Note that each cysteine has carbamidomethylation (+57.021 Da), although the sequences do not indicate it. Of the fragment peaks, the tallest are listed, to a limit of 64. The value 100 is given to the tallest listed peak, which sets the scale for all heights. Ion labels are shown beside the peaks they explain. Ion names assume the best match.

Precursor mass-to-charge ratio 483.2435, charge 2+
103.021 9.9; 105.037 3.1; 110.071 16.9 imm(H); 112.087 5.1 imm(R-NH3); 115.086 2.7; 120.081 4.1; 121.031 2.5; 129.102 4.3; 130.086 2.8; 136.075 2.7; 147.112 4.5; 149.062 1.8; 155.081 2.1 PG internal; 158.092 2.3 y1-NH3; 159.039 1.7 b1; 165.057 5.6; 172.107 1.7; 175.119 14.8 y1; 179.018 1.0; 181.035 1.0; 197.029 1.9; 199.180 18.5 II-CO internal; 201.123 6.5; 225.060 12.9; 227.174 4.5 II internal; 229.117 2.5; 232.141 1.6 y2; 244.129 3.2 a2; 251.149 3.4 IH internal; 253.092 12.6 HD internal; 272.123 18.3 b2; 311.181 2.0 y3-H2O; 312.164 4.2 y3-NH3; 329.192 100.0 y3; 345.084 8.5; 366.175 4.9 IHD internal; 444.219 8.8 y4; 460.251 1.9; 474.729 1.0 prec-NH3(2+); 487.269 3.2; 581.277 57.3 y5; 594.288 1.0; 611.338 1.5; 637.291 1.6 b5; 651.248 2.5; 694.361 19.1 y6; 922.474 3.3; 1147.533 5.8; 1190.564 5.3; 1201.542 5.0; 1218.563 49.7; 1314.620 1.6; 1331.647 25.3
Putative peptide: [Carbamyl]-DIIHDPGR, probability 85%
PTMs: carbamylation on the N-terminus | Monoisotopic mass: 964.4726 Da | Precursor error: -0.2 ppm | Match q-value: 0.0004 | Source protein: Large ribosomal subunit protein uL2 (RPL8, P62917) | Species: Homo sapiens | Order not shown by the fragments: none

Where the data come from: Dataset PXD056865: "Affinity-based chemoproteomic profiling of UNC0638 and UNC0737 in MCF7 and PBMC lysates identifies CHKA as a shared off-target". Material from Homo sapiens was analysed. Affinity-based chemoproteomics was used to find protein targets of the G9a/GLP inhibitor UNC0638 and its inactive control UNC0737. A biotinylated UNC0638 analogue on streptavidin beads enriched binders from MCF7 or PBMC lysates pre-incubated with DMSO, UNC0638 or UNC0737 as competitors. The sample: strain: peripheral blood mononuclear cells; material: whole cell lysate; extract: affinity pull-down on immobilised UNC0965 (biotinylated UNC0638). Enzymatic digestion was performed using trypsin. Data were collected on Q Exactive. Fragment peaks have been charge-reduced to 1+ wherever their charge could be determined.